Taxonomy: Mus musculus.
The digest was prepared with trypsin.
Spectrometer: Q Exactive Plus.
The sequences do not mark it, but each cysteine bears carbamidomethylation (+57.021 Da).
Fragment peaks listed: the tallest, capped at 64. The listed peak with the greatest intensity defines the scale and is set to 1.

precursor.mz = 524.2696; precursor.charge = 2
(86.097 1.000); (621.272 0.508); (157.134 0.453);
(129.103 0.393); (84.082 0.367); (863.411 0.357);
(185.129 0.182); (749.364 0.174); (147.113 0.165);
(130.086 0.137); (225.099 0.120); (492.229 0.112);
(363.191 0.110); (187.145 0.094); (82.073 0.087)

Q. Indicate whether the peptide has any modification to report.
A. No, none to report.

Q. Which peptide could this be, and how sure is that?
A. LANKEESEK
Match probability: 99%

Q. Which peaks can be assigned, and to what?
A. 84.08 [imm(K-NH3)], 86.10 [imm(L/I)], 129.10 [y1-H2O], 130.09 [y1-NH3], 147.11 [y1], 157.13 [a2], 185.13 [b2], 363.19 [y3], 492.23 [y4], 621.27 [y5], 749.36 [y6], 863.41 [y7]